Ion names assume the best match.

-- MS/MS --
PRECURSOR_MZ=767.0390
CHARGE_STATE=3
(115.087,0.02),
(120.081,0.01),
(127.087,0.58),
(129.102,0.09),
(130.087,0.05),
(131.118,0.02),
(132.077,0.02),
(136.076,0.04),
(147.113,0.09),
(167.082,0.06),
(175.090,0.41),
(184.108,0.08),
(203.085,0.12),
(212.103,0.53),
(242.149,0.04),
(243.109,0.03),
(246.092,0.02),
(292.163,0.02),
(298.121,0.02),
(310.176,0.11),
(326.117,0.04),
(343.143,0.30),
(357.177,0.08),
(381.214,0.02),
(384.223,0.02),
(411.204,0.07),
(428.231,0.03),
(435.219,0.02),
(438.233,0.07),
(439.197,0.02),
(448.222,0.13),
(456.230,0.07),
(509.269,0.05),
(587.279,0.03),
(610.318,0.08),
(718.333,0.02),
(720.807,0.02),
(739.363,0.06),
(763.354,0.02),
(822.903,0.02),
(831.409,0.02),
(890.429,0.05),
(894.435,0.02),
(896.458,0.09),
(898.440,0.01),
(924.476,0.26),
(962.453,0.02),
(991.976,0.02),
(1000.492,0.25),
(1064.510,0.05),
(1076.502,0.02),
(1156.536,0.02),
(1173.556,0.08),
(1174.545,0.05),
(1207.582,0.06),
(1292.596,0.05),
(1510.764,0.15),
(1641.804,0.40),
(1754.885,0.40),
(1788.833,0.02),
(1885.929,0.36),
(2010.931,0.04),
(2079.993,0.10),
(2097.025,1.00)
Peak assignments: 147.113 y1 | 310.176 y2 | 381.214 y3 | 438.233 y4 | 509.269 y5 | 610.318 y6 | 739.363 y7 | 924.476 y9 | 1207.582 y12 | 1510.764 y14 | 1641.804 y15 | 1754.885 y16 | 1885.929 y17 | 1000.492 y18^2 | 2097.025 y19 | 203.085 b2 | 129.102 y1-H2O | 130.087 y1-NH3 | 292.163 y2-H2O | 991.976 y18-NH3^2 | 2079.993 y19-NH3 | 175.090 a2 | 184.108 internal PN-CO | 212.103 internal PN | 246.092 internal NM | 343.143 internal MPN | 435.219 internal MFR | 456.230 internal PNML | 120.081 immonium F | 136.076 immonium Y
Peptide matches:
  AMPNMLMFRPADGKETAGAYK - 99%
PTMs: none
Formula: C100H159N27O29S3
Monoisotopic mass: 2298.0959 Da
Mass error: -0.3 ppm
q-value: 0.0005
Source protein: transketolase (LOC100837200, I1H1V5)
Position in protein: 563-583
Species: Brachypodium distachyon
Measured neutral mass: 2298.095 Da

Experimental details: Taxonomy: Brachypodium distachyon. Experimental condition: material: leaf; health: healthy; extract: co-immunoprecipitation eluate, in-gel trypsin digest. Digest: trypsin. The mass spectrometer used for acquisition was Q Exactive HF. The peak lists were processed by MaxQuant, which moves fragments of known charge to their 1+ m/z.